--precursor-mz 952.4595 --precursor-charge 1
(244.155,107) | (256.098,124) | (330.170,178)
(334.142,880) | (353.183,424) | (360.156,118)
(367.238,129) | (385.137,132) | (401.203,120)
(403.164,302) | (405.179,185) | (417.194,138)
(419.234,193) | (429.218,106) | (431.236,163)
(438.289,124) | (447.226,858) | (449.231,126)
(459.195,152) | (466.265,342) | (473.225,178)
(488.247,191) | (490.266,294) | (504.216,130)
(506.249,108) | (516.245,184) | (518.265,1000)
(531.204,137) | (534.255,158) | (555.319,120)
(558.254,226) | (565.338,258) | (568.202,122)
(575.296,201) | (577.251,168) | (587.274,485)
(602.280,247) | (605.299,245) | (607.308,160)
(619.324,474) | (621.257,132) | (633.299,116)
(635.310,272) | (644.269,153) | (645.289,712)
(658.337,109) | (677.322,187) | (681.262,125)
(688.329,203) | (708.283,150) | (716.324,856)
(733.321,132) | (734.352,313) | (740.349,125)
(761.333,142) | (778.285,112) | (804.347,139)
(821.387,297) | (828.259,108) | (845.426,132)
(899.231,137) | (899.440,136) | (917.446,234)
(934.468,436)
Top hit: DAFLASESL
Certainty: confident
Modified residues: none | Molecular formula: C42H65N9O16 | Monoisotopic mass: 951.4549 Da | Precursor error: -2.8 ppm | Intensity explained: 43% | Bonds covered: 6 of 8 | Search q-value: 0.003 | Source protein: Large ribosomal subunit protein uL1 (RPL10A, P62906) | Residues: 108-116 | Protein's organism: Homo sapiens
Explained peaks:
mz,ion
330.170,y3-H2O
334.142,b3
401.203,int. LASE
417.194,y4-H2O
419.234,a4
429.218,b4-H2O
447.226,b4
488.247,y5-H2O
490.266,a5
506.249,y5
518.265,b5
605.299,b6
619.324,y6
716.324,b7-H2O
734.352,b7
821.387,b8
934.468,precursor-H2O

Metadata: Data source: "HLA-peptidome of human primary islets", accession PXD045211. The sample under study is from Homo sapiens. Recorded for this sample: material: pancreatic islets; clinical group: non-diabetic donor; treatment: none (untreated); extract: HLA class I-bound peptides (W6/32 immunoprecipitation). The samples were not digested with a protease. Acquisition was done on timsTOF SCP.